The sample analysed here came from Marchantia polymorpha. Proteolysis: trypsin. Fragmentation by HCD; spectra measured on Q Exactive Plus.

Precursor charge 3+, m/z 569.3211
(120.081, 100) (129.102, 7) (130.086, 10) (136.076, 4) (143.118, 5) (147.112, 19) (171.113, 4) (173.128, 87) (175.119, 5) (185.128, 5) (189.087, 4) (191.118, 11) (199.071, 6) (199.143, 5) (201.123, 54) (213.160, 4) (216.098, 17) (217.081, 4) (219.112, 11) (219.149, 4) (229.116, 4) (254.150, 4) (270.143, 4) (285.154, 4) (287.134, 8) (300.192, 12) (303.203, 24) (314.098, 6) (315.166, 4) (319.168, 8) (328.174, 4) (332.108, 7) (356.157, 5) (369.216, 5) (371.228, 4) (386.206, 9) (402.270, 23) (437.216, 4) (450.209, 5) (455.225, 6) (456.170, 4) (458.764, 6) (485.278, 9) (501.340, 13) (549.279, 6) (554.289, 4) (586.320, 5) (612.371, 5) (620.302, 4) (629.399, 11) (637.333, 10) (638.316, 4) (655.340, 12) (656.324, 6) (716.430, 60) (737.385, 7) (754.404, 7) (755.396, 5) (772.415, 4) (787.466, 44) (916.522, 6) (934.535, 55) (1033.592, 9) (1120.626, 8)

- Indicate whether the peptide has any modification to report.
  The answer is no.

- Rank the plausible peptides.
  SLVANTSVFASQVVGVK [confident]

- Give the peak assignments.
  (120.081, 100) [imm. F] (129.102, 7) [y1-H2O] (130.086, 10) [y1-NH3] (136.076, 4) [?] (143.118, 5) [int. VA-CO] (147.112, 19) [y1] (171.113, 4) [int. VA] (173.128, 87) [a2] (175.119, 5) [?] (185.128, 5) [?] (189.087, 4) [int. TS] (191.118, 11) [int. FA-CO] (199.071, 6) [?] (199.143, 5) [int. VV] (201.123, 54) [b2] (213.160, 4) [int. LV] (216.098, 17) [int. NT] (217.081, 4) [?] (219.112, 11) [int. FA] (219.149, 4) [?] (229.116, 4) [?] (254.150, 4) [?] (270.143, 4) [?] (285.154, 4) [int. VAN] (287.134, 8) [int. ANT] (300.192, 12) [b3] (303.203, 24) [y3] (314.098, 6) [?] (315.166, 4) [int. SQV] (319.168, 8) [?] (328.174, 4) [?] (332.108, 7) [?] (356.157, 5) [?] (369.216, 5) [?] (371.228, 4) [b4] (386.206, 9) [int. VANT] (402.270, 23) [y4] (437.216, 4) [?] (450.209, 5) [?] (455.225, 6) [?] (456.170, 4) [?] (458.764, 6) [y9-H2O++] (485.278, 9) [?] (501.340, 13) [y5] (549.279, 6) [?] (554.289, 4) [?] (586.320, 5) [b6] (612.371, 5) [y6-NH3] (620.302, 4) [?] (629.399, 11) [y6] (637.333, 10) [?] (638.316, 4) [?] (655.340, 12) [b7-H2O] (656.324, 6) [b7-NH3] (716.430, 60) [y7] (737.385, 7) [?] (754.404, 7) [b8-H2O] (755.396, 5) [b8-NH3] (772.415, 4) [b8] (787.466, 44) [y8] (916.522, 6) [y9-H2O] (934.535, 55) [y9] (1033.592, 9) [?] (1120.626, 8) [y11]

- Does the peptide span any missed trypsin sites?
  None present.

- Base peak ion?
  m/z 120.081 corresponds to imm. F, i.e. the immonium ion of phenylalanine.

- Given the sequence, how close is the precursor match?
  Calculated m/z: 569.3210; error: +0.3 ppm.

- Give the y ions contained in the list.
  y1, y3, y4, y5, y6, y7, y8, y9 and y11.